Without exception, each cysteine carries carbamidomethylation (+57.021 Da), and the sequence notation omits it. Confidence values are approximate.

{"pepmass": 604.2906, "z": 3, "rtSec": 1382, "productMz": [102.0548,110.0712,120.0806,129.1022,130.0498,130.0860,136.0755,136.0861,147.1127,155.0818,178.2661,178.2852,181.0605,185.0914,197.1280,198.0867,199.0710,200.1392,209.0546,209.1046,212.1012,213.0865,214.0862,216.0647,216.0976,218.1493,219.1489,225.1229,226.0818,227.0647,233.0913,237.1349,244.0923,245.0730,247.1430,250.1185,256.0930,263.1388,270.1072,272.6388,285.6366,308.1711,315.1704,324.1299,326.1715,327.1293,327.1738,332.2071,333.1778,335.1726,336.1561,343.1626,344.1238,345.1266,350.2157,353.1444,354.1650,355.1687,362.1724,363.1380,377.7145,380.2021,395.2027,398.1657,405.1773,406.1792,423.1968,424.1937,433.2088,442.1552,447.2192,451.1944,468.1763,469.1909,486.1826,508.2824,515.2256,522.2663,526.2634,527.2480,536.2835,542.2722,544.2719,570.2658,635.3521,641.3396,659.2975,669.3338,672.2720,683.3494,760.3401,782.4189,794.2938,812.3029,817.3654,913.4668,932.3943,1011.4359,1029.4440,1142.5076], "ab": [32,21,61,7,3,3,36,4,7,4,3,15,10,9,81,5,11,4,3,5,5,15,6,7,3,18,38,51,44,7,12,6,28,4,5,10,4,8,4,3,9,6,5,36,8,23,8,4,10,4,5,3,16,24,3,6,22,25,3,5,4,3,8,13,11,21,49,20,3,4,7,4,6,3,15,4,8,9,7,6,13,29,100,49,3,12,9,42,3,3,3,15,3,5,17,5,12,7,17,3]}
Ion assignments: y1 +K at 147.1127; y2 +A at 218.1493; y3 +D at 333.1778; y4 +N at 447.2192; y5 +P at 544.2719; y5++ at 272.6388; y6 +D at 659.2975; y7 +T at 760.3401; y8 +G at 817.3654; y9 +D at 932.3943; y10 +P at 1029.4440; y10++ at 515.2256; b2 +FV at 247.1430; b3 +D at 362.1724; b4 +A at 433.2088; b5 +H at 570.2658; b5++ at 285.6366; b6 +V at 669.3338; b6++ at 335.1726; b7 +I at 782.4189; b10++ +PDG at 526.2634; y1-H2O at 129.1022; y1-NH3 at 130.0860; y2-H2O at 200.1392; y5-NH3 at 527.2480; y10-H2O at 1011.4359; a2 at 219.1489; a5 at 542.2722; a6 at 641.3396; PDG internal at 270.1072; AHV internal at 308.1711; DAH internal at 324.1299; IPD internal at 326.1715; DPN internal at 327.1293; HVI internal at 350.2157; PNDA internal at 398.1657; VDAH internal at 423.1968; DPND internal at 442.1552; PDGTD internal at 486.1826; imm(H) at 110.0712; imm(F) at 120.0806
Matches: {"FVDAHVIPDGTDPNDAK": "99%"}
Mods: none; Chemical formula: C79H119N21O28; Theoretical neutral mass: 1809.8533 Da; Precursor error: -1.9 ppm; Bond coverage: 15 of 16; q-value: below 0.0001; From protein: Semaphorin-3C (SEMA3C, Q99985); Residues the ladder does not order: F1-V2

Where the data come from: The sample derives from Homo sapiens. The sample: material: conditioned medium; strain: leader subpopulation. enzyme=trypsin. The peptide ions were fragmented by HCD; the mass spectrometer was Thermo Orbitrap Fusion Lumos Tribrid.